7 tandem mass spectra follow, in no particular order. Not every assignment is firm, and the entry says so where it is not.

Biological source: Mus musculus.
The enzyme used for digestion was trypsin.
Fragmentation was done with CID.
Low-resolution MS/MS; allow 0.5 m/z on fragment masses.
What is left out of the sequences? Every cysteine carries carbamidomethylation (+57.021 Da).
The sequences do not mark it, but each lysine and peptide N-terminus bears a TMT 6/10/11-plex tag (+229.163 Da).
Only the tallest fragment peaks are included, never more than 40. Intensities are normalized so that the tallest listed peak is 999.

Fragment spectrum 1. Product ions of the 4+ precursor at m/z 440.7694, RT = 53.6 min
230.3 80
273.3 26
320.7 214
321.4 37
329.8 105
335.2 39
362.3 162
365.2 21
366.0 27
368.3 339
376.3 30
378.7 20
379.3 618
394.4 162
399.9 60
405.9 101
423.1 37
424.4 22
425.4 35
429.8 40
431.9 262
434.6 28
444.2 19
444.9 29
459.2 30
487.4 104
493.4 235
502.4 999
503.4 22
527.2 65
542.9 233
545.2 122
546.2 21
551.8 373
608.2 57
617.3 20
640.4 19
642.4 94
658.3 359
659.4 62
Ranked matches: unassigned
Precursor neutral mass: 1759.048 Da

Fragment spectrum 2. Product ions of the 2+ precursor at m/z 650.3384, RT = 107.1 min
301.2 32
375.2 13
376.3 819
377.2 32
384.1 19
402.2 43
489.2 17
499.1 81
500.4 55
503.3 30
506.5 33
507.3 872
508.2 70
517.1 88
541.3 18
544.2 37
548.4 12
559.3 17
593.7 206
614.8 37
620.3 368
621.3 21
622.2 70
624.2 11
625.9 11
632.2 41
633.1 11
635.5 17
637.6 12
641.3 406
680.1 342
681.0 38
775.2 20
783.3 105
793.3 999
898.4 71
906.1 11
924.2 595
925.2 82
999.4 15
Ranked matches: none found
Precursor neutral mass: 1298.662 Da

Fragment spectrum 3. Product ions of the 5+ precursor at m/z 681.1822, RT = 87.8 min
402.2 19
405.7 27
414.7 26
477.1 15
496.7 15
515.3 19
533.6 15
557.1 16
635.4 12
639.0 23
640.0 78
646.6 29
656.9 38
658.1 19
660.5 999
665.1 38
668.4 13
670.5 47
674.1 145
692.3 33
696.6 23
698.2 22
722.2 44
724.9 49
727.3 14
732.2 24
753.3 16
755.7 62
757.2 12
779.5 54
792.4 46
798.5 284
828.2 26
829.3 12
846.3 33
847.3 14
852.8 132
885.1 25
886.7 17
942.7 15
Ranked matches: not identified
Precursor neutral mass: 3400.875 Da

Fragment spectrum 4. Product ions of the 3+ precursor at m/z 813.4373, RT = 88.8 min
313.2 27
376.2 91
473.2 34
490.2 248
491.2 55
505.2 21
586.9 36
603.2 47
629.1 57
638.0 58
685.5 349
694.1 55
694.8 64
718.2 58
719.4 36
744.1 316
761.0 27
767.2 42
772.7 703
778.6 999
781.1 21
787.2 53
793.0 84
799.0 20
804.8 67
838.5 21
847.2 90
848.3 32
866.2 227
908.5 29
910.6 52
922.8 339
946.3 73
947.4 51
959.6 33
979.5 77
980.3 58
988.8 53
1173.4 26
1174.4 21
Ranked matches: no reliable match
Precursor neutral mass: 2437.290 Da

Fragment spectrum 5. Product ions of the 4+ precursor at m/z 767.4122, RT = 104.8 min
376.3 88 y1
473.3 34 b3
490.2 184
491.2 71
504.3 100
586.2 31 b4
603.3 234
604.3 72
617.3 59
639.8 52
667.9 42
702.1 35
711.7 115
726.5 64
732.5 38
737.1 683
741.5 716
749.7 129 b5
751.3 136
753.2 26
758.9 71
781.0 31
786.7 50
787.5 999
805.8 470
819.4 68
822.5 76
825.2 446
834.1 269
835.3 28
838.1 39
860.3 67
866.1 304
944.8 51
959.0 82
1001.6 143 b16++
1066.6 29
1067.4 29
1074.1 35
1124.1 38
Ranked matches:
1. GVSLYTTCLLSCFQAAIISSSTTK (moderate, 80%)
Precursor neutral mass: 3065.620 Da

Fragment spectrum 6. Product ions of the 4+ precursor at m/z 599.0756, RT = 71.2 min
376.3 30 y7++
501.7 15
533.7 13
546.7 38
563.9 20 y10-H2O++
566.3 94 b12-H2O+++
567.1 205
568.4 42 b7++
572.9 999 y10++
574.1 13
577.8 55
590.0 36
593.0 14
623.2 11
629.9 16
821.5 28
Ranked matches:
1. FRPLHVRNLLS[Phospho]AYGEVGR (weak, 40%)
2. FRPLHVRNLLSAY[Phospho]GEVGR (very weak, 10%)
Precursor neutral mass: 2392.273 Da

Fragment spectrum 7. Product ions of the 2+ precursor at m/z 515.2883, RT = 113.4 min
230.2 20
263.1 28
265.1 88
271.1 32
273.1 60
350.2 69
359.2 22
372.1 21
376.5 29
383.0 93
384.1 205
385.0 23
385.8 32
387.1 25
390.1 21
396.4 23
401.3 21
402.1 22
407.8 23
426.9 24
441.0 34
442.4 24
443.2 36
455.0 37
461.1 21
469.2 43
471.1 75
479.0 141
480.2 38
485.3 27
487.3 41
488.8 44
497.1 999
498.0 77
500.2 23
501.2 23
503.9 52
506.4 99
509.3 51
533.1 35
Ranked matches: unknown
Precursor neutral mass: 1028.562 Da